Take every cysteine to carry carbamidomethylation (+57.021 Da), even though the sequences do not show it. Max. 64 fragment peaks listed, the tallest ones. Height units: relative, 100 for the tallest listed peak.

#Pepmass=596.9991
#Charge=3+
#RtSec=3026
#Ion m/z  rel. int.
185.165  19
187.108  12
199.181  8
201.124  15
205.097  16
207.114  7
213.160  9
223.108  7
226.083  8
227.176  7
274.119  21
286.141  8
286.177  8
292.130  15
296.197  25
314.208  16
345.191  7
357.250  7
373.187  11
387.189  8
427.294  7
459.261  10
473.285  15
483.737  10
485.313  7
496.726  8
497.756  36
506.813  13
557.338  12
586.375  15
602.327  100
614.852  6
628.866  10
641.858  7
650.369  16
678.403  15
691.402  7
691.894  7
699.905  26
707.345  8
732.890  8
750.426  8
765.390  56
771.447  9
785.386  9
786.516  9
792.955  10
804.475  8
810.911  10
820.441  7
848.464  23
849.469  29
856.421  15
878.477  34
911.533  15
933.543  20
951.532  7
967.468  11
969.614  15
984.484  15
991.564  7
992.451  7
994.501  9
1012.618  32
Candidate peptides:
1. GFSVVADTPELQ[+0.9840]RIKK (fairly high)
PTMs: deamidation on Q12
Precursor error: -1.5 ppm
Bond coverage: 8 of 15
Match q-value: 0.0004
Protein: LIM and SH3 domain protein 1 (LASP1, Q14847)
Protein positions: 97-112
Organism: Homo sapiens
Interpreted peaks: 786.516 y6 | 1012.618 y8 | 506.813 y8^2 | 557.338 y9^2 | 614.852 y10^2 | 650.369 y11^2 | 699.905 y12^2 | 792.955 y14^2 | 205.097 b2 | 292.130 b3 | 641.858 y11-NH3^2 | 274.119 b3-H2O | 373.187 b4-H2O | 856.421 b9-H2O | 286.141 int. VAD | 286.177 int. SVV | 387.189 int. VADT

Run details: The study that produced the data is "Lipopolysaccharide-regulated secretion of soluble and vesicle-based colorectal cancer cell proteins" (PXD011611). The material is from Homo sapiens. The sample: health: colorectal cancer. Digestion protease: trypsin. The mass spectrometer used was Q Exactive, with HCD as the fragmentation method.